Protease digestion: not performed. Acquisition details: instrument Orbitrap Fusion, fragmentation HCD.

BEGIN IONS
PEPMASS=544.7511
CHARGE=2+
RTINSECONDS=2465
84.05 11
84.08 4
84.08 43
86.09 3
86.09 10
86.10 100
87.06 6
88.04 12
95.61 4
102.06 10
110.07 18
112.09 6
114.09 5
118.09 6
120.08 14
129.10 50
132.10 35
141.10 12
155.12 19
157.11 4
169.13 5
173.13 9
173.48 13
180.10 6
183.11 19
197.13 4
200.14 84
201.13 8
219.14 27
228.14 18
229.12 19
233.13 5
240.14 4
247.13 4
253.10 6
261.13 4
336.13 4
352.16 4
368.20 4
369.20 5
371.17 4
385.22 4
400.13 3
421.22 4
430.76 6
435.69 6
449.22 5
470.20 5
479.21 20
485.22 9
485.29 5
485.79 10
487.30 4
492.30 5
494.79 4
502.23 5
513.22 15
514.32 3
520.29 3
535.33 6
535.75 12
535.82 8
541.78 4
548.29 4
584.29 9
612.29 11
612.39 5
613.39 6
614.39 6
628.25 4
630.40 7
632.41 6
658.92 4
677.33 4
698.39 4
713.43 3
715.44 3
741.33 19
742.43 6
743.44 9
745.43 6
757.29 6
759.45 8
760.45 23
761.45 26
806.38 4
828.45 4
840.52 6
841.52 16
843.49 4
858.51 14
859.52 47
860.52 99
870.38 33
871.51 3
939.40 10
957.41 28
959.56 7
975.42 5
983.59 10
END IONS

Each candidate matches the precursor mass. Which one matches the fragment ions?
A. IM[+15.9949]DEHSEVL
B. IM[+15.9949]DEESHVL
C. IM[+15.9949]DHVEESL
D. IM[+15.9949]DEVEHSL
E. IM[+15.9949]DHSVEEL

Pick C, IM[+15.9949]DHVEESL. A count of matched b and y ions gives 6 for A, 7 for B, 12 for C, 9 for D and 6 for E.

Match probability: 0.99
Fragment matches: 132.10 y1 +L, 219.14 y2 +S, 975.42 y8, 261.13 b2 +IM[+15.9949], 513.22 b4 +DH, 612.29 b5 +V, 741.33 b6 +E, 371.17 b6++, 870.38 b7 +E, 435.69 b7++, 957.41 b8 +S, 479.21 b8++, 114.09 y1-H2O, 201.13 y2-H2O, 197.13 b2-CH4SO, 449.22 b4-CH4SO, 548.29 b5-CH4SO, 677.33 b6-CH4SO, 806.38 b7-CH4SO, 939.40 b8-H2O, 470.20 b8-H2O++, 233.13 a2, 485.22 a4, 584.29 a5, 535.75 p-H2O++, 352.16 internal-DHV, 400.13 internal-M[+15.9949]DH, 84.05 imm E-H2O, 86.10 imm L/I, 88.04 imm D, 102.06 imm E, 110.07 imm H